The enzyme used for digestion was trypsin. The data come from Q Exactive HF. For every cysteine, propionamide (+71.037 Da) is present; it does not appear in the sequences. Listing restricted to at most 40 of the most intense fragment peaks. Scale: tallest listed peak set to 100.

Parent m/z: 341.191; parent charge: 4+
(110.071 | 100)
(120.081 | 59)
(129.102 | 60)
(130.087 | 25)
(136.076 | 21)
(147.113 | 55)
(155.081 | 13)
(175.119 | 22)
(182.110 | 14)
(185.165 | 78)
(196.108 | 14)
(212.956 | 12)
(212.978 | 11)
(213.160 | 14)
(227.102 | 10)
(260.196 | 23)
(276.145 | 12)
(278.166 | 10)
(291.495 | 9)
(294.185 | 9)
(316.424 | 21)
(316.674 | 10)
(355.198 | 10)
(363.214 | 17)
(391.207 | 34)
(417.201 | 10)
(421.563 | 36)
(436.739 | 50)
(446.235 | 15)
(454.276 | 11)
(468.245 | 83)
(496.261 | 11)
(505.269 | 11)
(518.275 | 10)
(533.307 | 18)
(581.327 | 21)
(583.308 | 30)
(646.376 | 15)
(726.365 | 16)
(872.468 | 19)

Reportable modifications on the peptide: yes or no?
None to report.

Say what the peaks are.
147.113 -> y1 +K | 260.196 -> y2 +L | 646.376 -> y5 +KEE | 872.468 -> y7 +PE | 436.739 -> y7++ | 291.495 -> y7+++ | 505.269 -> y8++ +H | 583.308 -> y10++ +GV | 421.563 -> y11+++ +P | 316.424 -> y11++++ | 129.102 -> y1-H2O | 130.087 -> y1-NH3 | 496.261 -> y8-H2O++ | 355.198 -> int(PEK) | 391.207 -> int(PGVH) | 726.365 -> int(PEKEEL) | 110.071 -> imm(H) | 316.674 -> y11++++ isotope

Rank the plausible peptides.
VPGVHPEKEELK, confident, 99%